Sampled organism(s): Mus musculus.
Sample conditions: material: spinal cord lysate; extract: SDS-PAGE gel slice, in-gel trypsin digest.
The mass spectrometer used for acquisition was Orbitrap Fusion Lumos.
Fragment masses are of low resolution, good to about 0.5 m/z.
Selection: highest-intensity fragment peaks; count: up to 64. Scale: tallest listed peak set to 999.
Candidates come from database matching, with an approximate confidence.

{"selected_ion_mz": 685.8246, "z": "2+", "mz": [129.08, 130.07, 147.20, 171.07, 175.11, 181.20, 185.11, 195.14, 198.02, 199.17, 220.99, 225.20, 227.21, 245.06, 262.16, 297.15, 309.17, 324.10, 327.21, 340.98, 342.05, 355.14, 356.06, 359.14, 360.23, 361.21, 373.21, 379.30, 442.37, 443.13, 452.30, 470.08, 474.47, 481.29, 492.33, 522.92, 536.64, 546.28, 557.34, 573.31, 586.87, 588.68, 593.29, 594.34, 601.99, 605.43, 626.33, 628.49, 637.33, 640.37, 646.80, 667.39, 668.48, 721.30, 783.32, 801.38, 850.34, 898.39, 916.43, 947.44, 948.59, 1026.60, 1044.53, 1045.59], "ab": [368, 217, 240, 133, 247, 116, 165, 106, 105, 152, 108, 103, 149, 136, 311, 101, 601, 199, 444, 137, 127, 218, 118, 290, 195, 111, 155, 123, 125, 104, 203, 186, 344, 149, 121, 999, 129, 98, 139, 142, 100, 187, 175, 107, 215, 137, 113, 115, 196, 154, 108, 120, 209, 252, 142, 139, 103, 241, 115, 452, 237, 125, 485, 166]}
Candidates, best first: {"(-18.01)-ESQPPEKTTEDK": 0.99}
Modifications: dehydration on the N-terminus
Share of listed intensity explained: 46%
Backbone bonds with an ion: 9 of 11
What each peak is:
mz,ion
129.08,y1-H2O
147.20,y1
171.07,a2
199.17,b2
262.16,y2
309.17,b3-H2O
327.21,b3
373.21,y3-H2O
474.47,y8^2
492.33,y4
522.92,y9^2
586.87,y10^2
593.29,y5
721.30,y6
850.34,y7
947.44,y8
948.59,y8+i
1044.53,y9
1045.59,y9+i